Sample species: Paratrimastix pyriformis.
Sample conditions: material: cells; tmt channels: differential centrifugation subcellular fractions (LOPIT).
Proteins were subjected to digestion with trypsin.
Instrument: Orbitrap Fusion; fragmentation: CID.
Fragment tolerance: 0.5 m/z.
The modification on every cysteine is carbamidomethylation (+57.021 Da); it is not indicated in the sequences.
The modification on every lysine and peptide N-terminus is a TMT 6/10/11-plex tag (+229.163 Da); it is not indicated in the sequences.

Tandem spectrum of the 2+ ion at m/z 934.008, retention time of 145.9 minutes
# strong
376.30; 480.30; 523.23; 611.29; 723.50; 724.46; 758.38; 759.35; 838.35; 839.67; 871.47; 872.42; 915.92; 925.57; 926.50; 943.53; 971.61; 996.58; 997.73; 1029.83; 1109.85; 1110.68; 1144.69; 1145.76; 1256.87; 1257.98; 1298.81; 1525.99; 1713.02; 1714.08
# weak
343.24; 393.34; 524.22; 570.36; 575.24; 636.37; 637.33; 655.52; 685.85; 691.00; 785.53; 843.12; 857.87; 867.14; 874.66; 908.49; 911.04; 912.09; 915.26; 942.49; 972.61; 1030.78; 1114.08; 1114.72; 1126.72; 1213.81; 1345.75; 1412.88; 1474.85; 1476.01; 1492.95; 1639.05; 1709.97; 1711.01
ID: YSMFLASDSLFK, 0.99
Share of listed intensity explained: 51% | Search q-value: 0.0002 | Species: Paratrimastix pyriformis | Observed mass: 1866.001 Da | Stretches of unproven order: S7-D8
Annotated peaks:
* 376.30 = y(1)
* 393.34 = b(1)
* 480.30 = b(2)
* 523.23 = y(2)
* 611.29 = b(3)
* 636.37 = y(3)
* 723.50 = y(4)
* 724.46 = y(4) iso1
* 758.38 = b(4)
* 759.35 = b(4) iso1
* 871.47 = b(5)
* 908.49 = y(6)-NH3
* 925.57 = y(6)
* 926.50 = y(6) iso1
* 942.49 = b(6)
* 996.58 = y(7)
* 1109.85 = y(8)
* 1110.68 = y(8) iso1
* 1144.69 = b(8)
* 1256.87 = y(9)
* 1257.98 = y(9) iso1
* 1474.85 = y(11)